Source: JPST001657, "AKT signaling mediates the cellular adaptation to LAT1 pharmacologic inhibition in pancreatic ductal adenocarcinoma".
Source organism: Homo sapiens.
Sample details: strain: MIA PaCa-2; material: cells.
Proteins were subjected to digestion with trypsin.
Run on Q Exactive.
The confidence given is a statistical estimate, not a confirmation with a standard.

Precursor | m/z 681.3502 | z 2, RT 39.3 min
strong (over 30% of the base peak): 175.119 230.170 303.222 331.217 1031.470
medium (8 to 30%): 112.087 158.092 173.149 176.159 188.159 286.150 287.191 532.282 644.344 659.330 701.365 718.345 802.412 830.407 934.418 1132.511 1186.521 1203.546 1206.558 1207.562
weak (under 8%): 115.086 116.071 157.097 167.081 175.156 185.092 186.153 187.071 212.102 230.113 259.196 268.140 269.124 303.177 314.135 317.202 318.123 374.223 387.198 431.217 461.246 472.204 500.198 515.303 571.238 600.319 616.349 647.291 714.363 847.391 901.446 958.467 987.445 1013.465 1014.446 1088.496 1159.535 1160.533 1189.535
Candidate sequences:
- [TMT6plex]-TPSEGEAGTQR	90%
Molecular formula: C52[13C]4H93N16[15N]O22 | Calculated mass: 1360.6786 Da | Error: +5.3 ppm | Cleavages seen: 10 of 10 | Protein: Valine--tRNA ligase, mitochondrial (VARS2, Q5ST30) | Residues the ladder does not order: none
Peak labels: 230.170 is intact tag; 1031.470 is y10; 175.119 is y1; 303.222 is a1; 331.217 is b1; 532.282 is y5; 718.345 is y7; 830.407 is b6; 934.418 is y9; 158.092 is y1-NH3; 112.087 is Imm-R-NH3; 644.344 is b4; 286.150 is y2-NH3; 802.412 is a6; 701.365 is b5; 1014.446 is y10-NH3; 230.113 is int(TQ); 958.467 is b8; 847.391 is y8; 500.198 is int(PSEGE); 515.303 is b3; 185.092 is int(PS); 901.446 is b7; 461.246 is y4; 157.097 is int(PS-CO); 212.102 is int(TQ-H2O); 1013.465 is y10-H2O; 387.198 is y3-NH3; 314.135 is int(PSE); 187.071 is int(EG); 616.349 is a4; 303.177 is y2; 571.238 is int(PSEGEA); 167.081 is int(PS-H2O)